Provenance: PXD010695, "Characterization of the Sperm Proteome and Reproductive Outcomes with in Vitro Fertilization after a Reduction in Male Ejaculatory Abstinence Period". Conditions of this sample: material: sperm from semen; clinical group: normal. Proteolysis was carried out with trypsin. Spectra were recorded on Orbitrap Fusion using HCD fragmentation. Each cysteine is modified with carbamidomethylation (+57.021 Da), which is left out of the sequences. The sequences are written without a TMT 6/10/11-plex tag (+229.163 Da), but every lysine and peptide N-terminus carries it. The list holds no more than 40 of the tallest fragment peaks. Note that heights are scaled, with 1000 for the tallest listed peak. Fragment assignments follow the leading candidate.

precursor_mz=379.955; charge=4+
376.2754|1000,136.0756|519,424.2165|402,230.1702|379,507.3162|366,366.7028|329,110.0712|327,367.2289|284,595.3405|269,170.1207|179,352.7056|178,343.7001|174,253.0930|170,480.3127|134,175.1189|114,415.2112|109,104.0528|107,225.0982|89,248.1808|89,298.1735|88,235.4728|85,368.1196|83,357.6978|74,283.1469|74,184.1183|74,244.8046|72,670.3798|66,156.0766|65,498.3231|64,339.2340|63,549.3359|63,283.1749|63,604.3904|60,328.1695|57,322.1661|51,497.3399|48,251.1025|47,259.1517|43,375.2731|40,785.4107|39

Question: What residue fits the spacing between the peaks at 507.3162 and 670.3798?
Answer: A residue mass of 163.0633, that of tyrosine (Y), matches the observed gap of 163.0636.

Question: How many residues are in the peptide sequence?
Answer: 8 amino acid residues.

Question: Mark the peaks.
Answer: {"376.2754": "y1", "507.3162": "y2", "670.3798": "y3", "785.4107": "y4", "367.2289": "b1", "184.1183": "b1^2", "480.3127": "b2", "595.3405": "b3", "298.1735": "b3^2", "366.7028": "b4^2", "244.8046": "b4^3", "424.2165": "b5^2", "283.1469": "b5^3", "357.6978": "b4-18^2", "415.2112": "b5-18^2", "339.2340": "a1", "225.0982": "int. N[Deamidated]H-28", "253.0930": "int. N[Deamidated]H", "368.1196": "int. N[Deamidated]HD", "104.0528": "imm M", "110.0712": "imm H", "136.0756": "imm Y", "230.1702": "intact tag"}

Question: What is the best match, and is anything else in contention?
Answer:
1) HLN[Deamidated]HDYMK	99%

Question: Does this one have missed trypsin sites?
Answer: None.

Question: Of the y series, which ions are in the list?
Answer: y1, y2, y3 and y4.

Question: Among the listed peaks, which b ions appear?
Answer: b1, b2, b3, b4 and b5.